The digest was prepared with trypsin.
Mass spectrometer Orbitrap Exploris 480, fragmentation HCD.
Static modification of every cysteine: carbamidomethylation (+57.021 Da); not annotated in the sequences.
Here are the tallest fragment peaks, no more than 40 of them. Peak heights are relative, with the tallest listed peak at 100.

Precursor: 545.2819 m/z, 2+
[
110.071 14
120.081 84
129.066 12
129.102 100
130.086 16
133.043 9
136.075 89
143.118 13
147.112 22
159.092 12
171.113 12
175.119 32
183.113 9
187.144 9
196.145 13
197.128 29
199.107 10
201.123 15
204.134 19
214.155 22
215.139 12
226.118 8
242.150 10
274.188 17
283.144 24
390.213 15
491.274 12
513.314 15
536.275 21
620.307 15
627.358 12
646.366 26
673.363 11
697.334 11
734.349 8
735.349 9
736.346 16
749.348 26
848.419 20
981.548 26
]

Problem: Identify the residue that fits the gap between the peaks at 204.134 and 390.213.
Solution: That is a gap of 186.079, so it matches tryptophan (W) (residue mass 186.079).

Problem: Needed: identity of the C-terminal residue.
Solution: It is lysine (K).

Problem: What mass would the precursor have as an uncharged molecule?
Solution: (m/z − 1.00728) × 2 = 1088.549 Da.

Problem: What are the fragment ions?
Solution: 129.102 is y1-H2O; 130.086 is y1-NH3; 147.112 is y1; 159.092 is W immonium; 204.134 is y2; 214.155 is a2; 242.150 is b2; 390.213 is y3; 536.275 is p-H2O++; 620.307 is y5; 749.348 is y6; 848.419 is y7

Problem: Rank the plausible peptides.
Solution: QLVEETWGK
Probability correct: 0.99

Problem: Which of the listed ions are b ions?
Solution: b2.

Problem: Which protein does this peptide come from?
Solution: Calreticulin (LOC100037475, I1LB53, Glycine max), residues 347 to 355; it is shared, with other genes numbering 1.

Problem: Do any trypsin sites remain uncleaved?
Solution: Missed sites: 0.